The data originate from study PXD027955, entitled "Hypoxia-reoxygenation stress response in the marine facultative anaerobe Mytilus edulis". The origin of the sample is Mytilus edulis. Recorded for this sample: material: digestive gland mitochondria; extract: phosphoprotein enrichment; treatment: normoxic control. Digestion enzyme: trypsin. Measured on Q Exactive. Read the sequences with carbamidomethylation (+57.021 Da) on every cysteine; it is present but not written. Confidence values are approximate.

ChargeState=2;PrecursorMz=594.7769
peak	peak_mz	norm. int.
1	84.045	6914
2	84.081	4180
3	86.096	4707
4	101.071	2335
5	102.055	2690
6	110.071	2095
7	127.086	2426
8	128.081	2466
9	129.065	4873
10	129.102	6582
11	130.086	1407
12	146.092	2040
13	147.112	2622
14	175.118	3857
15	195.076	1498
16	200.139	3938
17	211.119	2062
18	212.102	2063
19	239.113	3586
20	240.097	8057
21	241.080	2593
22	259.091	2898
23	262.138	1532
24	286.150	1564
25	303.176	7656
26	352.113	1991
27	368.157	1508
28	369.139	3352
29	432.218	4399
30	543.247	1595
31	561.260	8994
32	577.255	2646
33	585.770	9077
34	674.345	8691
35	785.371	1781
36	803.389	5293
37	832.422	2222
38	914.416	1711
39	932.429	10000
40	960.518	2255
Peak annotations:
175.118,y1
303.176,y2
432.218,y3
561.260,y4
674.345,y5
803.389,y6
932.429,y7
286.150,y2-NH3
543.247,y4-H2O
785.371,y6-H2O
914.416,y7-H2O
239.113,b2-H2O
240.097,b2-NH3
368.157,b3-H2O
369.139,b3-NH3
101.071,a1
585.770,prec-H2O^2+
241.080,internal EE-H2O
259.091,internal EE
84.045,imm. E-H2O
86.096,imm. L/I
102.055,imm. E
Candidate sequences:
  QQEELEEQR [99%]
PTMs: none | Elemental formula: C47H77N15O21 | Calculated mass: 1187.5418 Da | Precursor error: -2.2 ppm | Explained intensity: 68% | Bonds covered: 7 of 8 | Protein match: RDX (MEDL_36806, A0A8S3T3C9) | Observed mass: 1187.539 Da